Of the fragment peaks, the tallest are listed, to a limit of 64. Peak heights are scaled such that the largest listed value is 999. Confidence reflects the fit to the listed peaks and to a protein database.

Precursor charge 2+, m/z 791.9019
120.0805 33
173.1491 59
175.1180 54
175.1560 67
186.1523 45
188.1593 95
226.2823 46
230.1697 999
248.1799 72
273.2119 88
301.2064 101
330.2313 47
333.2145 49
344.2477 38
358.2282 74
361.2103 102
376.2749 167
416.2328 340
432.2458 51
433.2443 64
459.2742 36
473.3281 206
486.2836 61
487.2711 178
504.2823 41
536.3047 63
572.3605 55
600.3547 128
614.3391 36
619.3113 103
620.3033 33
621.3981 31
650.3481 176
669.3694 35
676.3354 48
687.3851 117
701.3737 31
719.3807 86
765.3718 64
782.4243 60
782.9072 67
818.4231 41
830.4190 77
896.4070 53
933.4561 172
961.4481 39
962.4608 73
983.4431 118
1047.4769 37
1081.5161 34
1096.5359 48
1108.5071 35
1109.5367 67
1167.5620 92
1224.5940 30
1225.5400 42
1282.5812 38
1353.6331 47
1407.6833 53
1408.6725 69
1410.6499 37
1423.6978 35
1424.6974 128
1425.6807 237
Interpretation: (+229.16)-ADALSMDNC(+57.02)K(+229.16), near certain, 99%
Modified residues: a TMT 6/10/11-plex tag on the N-terminus, carbamidomethylation on C9 and a TMT 6/10/11-plex tag on K10; Elemental formula: C59[13C]8H113N15[15N]2O22S2; Theoretical neutral mass: 1581.7897 Da; Precursor mass error: -0.3 ppm; Intensity explained: 53%; Bond coverage: 9 of 9; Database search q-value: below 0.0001; Measured neutral mass: 1581.789 Da
Fragment matches: 376.27 = y1; 536.30 = y2; 650.35 = y3; 765.37 = y4; 896.41 = y5; 983.44 = y6; 1096.54 = y7; 1167.56 = y8; 1282.58 = y9; 301.21 = b1; 416.23 = b2; 487.27 = b3; 600.35 = b4; 687.39 = b5; 818.42 = b6; 933.46 = b7; 669.37 = b5-H2O; 273.21 = a1; 459.27 = a3; 572.36 = a4; 230.17 = whole tag

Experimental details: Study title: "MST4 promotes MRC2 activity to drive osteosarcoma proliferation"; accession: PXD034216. The sample under study is from Homo sapiens. Experimental condition: strain: SaOS-2; material: osteosarcoma cells; tmt mix: MST4 overexpression and empty vector control, three replicates each. Digested with trypsin. Instrument: Orbitrap Fusion; fragmentation: HCD.